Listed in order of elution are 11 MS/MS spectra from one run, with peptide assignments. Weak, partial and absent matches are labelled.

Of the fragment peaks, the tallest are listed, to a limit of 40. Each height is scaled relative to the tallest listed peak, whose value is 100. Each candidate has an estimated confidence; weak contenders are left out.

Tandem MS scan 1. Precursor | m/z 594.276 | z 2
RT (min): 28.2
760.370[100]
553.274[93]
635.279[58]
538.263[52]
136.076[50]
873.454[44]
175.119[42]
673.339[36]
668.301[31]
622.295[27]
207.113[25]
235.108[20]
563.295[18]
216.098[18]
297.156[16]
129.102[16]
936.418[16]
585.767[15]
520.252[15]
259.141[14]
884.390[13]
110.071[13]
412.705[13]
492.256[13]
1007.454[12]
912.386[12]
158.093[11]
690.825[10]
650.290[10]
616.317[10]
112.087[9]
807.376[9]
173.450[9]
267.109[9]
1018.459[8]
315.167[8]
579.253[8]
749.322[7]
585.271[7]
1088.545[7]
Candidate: YAERN[Deamidated]GGYTR - 0.99
Interpreted peaks:
y1: 175.119
y5: 553.274
y6: 668.301
y7^2: 412.705
b2: 235.108
b4: 520.252
b5: 635.279
b7: 749.322
b8: 912.386
y1-NH3: 158.093
y2-NH3: 259.141
y6-H2O: 650.290
y7-NH3: 807.376
y8-NH3: 936.418
y9-NH3: 1007.454
a2: 207.113
a4: 492.256
a8: 884.390
precursor-H2O^2: 585.271
precursor-NH3^2: 585.767
imm R-NH3: 112.087
imm Y: 136.076

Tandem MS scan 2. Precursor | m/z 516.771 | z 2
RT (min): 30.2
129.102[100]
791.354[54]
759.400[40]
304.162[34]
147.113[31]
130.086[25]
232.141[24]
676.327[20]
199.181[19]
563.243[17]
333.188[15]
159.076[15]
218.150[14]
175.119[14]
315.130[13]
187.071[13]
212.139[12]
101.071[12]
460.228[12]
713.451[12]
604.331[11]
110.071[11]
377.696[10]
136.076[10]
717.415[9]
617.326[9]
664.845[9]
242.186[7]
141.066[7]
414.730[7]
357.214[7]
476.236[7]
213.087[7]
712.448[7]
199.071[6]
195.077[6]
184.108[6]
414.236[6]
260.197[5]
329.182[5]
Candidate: IKDISEN[Deamidated]GR - 0.95
Interpreted peaks:
y1: 175.119
y2: 232.141
y5: 563.243
y6: 676.327
y7: 791.354
y8^2: 460.228
b2: 242.186
b3: 357.214

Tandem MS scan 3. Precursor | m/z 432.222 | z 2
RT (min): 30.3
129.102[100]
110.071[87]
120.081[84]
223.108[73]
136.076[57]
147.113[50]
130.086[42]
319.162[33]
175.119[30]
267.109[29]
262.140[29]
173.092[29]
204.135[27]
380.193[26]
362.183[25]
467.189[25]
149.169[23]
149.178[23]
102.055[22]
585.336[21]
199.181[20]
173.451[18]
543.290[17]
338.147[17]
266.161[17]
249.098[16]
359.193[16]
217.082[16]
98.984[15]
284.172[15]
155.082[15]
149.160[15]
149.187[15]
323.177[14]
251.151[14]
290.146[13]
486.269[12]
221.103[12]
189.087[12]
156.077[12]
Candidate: AEHEIHK - 0.95
Interpreted peaks:
y1: 147.113
y2: 284.172
b3: 338.147
b4: 467.189
y1-H2O: 129.102
y1-NH3: 130.086
y2-H2O: 266.161
y5-H2O^2: 323.177
a2: 173.092
int. HEI-H2O: 362.183
int. HEI: 380.193
imm E: 102.055
imm H: 110.071

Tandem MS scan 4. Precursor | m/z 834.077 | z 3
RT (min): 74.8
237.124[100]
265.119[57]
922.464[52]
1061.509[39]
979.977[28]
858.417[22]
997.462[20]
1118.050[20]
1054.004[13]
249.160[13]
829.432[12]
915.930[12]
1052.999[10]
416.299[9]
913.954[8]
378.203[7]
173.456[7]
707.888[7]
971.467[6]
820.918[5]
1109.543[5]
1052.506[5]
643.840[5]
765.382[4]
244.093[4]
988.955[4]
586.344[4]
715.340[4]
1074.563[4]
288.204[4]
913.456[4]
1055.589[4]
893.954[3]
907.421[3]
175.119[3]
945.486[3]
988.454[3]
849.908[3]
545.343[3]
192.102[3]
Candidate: TYIYDGENENEVEEIRELRK isolated at M+1 - 0.99
Interpreted peaks:
y3: 416.299
y4: 545.343
y9^2: 586.344
y11^2: 707.888
y13^2: 829.432
y14^2: 893.954
y15^2: 922.464
y16^2: 979.977
y17^2: 1061.509
y18^2: 1118.050
b2: 265.119
b3: 378.203
y8-NH3: 1055.589
y13-NH3^2: 820.918
y15-H2O^2: 913.456
y15-NH3^2: 913.954
y16-NH3^2: 971.467
y17-H2O^2: 1052.506
y17-NH3^2: 1052.999
y18-NH3^2: 1109.543
a2: 237.124
int. EN: 244.093

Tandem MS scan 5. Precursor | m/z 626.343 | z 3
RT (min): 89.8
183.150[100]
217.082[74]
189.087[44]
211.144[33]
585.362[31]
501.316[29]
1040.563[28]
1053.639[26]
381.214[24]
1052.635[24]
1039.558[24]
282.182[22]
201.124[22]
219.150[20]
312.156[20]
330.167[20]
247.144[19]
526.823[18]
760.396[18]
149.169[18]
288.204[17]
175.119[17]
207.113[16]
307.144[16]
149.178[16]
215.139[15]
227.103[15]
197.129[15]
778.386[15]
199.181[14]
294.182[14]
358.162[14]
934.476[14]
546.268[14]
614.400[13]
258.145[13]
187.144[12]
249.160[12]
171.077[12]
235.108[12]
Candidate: SEILSEYPELKPVLEK isolated at M+3 - 0.65
Interpreted peaks:
y5: 585.362
y9: 1052.635
y9^2: 526.823
b2: 217.082
b3: 330.167
y2-H2O: 258.145
b3-H2O: 312.156
a2: 189.087
y9 isotope: 1053.639

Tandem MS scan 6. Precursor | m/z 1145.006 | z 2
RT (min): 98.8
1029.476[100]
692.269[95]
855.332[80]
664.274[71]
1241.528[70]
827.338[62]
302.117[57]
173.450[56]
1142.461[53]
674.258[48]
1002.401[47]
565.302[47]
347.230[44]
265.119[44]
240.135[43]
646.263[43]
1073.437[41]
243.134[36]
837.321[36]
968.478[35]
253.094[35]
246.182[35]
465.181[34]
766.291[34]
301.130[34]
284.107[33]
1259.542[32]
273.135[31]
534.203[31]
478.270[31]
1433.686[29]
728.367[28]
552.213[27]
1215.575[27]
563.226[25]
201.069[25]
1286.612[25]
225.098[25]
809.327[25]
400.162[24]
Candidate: AGIGNEASGDNSSAFGFENTASGK isolated at M+1 - 0.45
Interpreted peaks:
y12: 1215.575
b12: 1073.437
b10-NH3: 855.332
b13-H2O: 1142.461

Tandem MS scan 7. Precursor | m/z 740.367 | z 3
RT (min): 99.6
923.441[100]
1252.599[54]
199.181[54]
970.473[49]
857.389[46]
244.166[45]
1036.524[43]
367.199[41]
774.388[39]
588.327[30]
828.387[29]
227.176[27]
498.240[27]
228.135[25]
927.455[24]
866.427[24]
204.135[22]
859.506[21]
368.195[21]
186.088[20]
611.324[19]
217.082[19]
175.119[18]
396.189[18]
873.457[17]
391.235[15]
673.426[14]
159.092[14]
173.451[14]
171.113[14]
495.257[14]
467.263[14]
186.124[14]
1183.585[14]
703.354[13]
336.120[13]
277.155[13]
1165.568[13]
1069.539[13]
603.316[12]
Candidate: N[Deamidated]KLENNNVYANAVYLMYGK - 0.35; alternatively NKLENNN[Deamidated]VYANAVYLMYGK - 0.25; alternatively NKLENN[Deamidated]NVYANAVYLMYGK - 0.15; alternatively NKLEN[Deamidated]NNVYANAVYLMYGK - 0.15
Same sequence; the site is what is uncertain.
Interpreted peaks (best match):
y2: 204.135
y3: 367.199
y4: 498.240
y5: 611.324
y6: 774.388
y7: 873.457
b7: 828.387
b8: 927.455
y2-H2O: 186.124

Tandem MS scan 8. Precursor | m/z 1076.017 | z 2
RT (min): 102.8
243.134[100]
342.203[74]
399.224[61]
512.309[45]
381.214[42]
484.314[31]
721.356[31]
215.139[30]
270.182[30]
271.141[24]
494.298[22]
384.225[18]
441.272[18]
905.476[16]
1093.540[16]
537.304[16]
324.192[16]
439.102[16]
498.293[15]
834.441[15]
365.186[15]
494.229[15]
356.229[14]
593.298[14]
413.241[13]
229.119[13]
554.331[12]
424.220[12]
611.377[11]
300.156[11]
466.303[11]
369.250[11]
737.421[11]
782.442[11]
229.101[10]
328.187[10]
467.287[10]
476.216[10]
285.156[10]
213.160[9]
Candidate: IEVVIC[Carbamidomethyl]NNDGMALGAVESMK isolated at M+1 - 0.75; alternatively IEVVIC[Carbamidomethyl]N[Deamidated]NDGMALGAVESMK - 0.10; alternatively IEVVIC[Carbamidomethyl]NN[Deamidated]DGMALGAVESMK - 0.05
Interpreted peaks (best match):
y3: 365.186
y4: 494.229
y5: 593.298
y7: 721.356
y8: 834.441
y9: 905.476
y11: 1093.540
b2: 243.134
b3: 342.203
b4: 441.272
y4-H2O: 476.216
b3-H2O: 324.192
a2: 215.139
int. VI: 213.160
int. EV: 229.119
int. AVE: 300.156
int. EVV: 328.187

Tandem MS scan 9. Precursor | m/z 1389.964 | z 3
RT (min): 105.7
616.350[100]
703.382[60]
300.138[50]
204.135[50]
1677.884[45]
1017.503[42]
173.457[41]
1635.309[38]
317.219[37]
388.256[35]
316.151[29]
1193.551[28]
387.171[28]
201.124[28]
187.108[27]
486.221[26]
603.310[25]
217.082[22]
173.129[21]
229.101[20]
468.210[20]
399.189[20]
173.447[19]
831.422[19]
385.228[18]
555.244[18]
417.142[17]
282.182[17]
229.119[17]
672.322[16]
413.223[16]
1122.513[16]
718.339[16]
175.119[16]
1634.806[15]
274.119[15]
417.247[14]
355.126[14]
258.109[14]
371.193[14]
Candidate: VSIDTSSLQYEN[Deamidated]DDIMRPQFGEDYGIAC[Carbamidomethyl]C[Carbamidomethyl]VSPMAIGK - 0.40; alternatively VSIDTSSLQYENDDIMRPQFGEDYGIAC[Carbamidomethyl]C[Carbamidomethyl]VSPMAIGK isolated at M+1 - 0.40
Interpreted peaks (best match):
y2: 204.135
y3: 317.219
y4: 388.256
y6: 616.350
y7: 703.382
y10: 1122.513
y11: 1193.551
b2: 187.108
b3-H2O: 282.182
b7-H2O: 672.322
int. PMA: 300.138
int. SID: 316.151
int. SPMA: 387.171
int. PMAI: 413.223

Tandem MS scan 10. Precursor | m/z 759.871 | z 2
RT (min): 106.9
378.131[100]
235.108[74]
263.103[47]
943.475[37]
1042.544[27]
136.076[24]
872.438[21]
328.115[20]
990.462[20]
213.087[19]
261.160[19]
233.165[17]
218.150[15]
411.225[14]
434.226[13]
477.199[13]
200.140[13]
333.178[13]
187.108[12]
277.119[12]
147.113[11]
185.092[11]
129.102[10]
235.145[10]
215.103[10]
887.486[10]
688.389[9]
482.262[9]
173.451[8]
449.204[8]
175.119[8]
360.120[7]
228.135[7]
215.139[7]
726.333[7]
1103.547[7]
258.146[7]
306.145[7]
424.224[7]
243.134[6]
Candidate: DFDVVAIN[Ammonia-loss]DLTDAK - 0.70
Interpreted peaks:
y1: 147.113
y2: 218.150
y3: 333.178
y4: 434.226
y8: 872.438
y9: 943.475
y10: 1042.544
b2: 263.103
b3: 378.131
b4: 477.199
y1-H2O: 129.102
y2-H2O: 200.140
b3-H2O: 360.120
a2: 235.108
a4: 449.204
int. DV-CO: 187.108
int. DV: 215.103
int. LT: 215.139

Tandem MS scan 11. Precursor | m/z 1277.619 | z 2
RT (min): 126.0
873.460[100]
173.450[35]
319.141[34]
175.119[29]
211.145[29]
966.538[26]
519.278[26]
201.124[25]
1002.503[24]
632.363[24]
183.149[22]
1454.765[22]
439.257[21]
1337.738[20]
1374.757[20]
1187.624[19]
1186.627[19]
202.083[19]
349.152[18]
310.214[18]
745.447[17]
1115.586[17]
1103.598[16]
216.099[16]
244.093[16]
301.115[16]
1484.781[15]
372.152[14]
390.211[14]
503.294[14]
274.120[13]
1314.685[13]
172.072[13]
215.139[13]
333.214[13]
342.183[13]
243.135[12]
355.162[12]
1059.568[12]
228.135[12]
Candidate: NESNIFNLGN[Deamidated]GNGFSVLETVEAAR isolated at M+1 - 0.15; alternatively NESNIFNLGNGN[Deamidated]GFSVLETVEAAR isolated at M+1 - 0.10; alternatively NESN[Deamidated]IFNLGNGNGFSVLETVEAAR isolated at M+1 - 0.10
Interpreted peaks (best match):
y1: 175.119
b2: 244.093
a2: 216.099

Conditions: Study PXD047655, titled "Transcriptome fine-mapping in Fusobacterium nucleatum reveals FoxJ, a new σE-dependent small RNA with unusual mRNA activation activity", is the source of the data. Source species: Fusobacterium nucleatum subsp. nucleatum ATCC 23726. Gel band excision with in-gel trypsin digestion, or reduction/alkylation, acetone precipitation, Lys-C/trypsin digestion of total protein; nanoLC-MS/MS on Orbitrap Fusion ETD with EASY-nLC 1000; MaxQuant label-free quantification. Sample conditions: strain: ATCC 23726; material: cells; genome: NZ_CP028109.1. Proteolytic enzyme: trypsin. Mass spectrometer: Orbitrap Fusion. Fragmentation method: HCD.